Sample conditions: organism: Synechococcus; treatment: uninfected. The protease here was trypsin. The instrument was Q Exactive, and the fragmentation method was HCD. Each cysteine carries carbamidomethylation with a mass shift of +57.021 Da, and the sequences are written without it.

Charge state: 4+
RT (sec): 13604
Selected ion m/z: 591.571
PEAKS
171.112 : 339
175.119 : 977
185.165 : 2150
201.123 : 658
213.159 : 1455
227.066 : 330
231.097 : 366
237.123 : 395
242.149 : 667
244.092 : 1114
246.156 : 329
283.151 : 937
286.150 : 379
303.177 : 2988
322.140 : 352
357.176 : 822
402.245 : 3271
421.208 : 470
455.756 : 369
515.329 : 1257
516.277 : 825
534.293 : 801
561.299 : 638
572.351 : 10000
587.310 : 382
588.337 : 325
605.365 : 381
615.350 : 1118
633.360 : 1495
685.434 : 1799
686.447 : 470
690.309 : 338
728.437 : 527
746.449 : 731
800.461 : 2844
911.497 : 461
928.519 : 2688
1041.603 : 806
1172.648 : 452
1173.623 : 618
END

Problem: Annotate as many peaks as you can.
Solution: 572.351 = y6, 402.245 = y4, 303.177 = y3, 800.461 = y8, 928.519 = y9, 185.165 = a2, 685.434 = y7, 633.360 = b6, 213.159 = b2, 515.329 = y5, 615.350 = b6-18, 244.092 = internal QD, 175.119 = y1, 516.277 = b5-18, 357.176 = internal IQD, 1041.603 = y10, 534.293 = b5, 746.449 = b7, 242.149 = internal IQ, 201.123 = internal VT, 1173.623 = b12-18, 728.437 = b7-18, 421.208 = internal VTYG, 911.497 = y9-17, 1172.648 = y11, 587.310 = precursor-17^4+, 605.365 = a6, 286.150 = y3-17, 455.756 = y9-18^2+, 231.097 = internal TE, 322.140 = internal TYG, 171.112 = internal IG, 246.156 = y2

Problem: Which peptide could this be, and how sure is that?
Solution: LVTYGVLAGSTEMIQDIGLVGAR (0.99)

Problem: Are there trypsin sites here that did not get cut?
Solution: No, none.

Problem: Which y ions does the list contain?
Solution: y1, y2, y3, y4, y5, y6, y7, y8, y9, y10 and y11.